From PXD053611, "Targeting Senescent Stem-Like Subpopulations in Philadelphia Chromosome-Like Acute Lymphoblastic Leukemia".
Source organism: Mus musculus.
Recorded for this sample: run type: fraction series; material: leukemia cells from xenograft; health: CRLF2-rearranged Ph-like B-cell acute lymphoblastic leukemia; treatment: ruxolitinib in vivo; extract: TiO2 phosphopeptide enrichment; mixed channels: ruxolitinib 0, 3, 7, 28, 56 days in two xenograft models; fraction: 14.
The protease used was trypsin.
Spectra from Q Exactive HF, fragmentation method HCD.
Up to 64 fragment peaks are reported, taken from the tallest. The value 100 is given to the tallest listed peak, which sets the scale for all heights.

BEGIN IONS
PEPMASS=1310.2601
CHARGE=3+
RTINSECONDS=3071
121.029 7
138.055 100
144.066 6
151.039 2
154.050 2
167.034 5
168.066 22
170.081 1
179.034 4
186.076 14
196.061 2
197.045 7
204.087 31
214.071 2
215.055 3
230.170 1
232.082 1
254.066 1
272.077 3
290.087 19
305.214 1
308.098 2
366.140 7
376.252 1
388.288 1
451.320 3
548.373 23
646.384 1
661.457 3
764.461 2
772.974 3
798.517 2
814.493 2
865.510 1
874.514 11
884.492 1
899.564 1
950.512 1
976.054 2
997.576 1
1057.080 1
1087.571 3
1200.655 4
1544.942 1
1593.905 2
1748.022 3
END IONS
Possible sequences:
1) [TMTpro]-NNLTHLPK[TMTpro] plus an N-glycan near 2384 Da; its composition is open, 90%
Neutral mass: 3927.758 Da
Peak identities:
ion	m/z
y1	451.32
y2	548.37
y3	661.46
y4	798.52
y5	899.56
b3	646.38
b5	884.49
b6	997.58
HexNAc fragment	138.06
HexNAc fragment	144.07
HexNAc-2H2O	168.07
HexNAc-H2O	186.08
HexNAc	204.09
HexHexNAc	366.14
Y0 2+	772.97
Y1 2+	874.51
Y2 2+	976.05
Y3 2+	1057.08
Y0	1544.94
Y1	1748.02
whole tag	305.21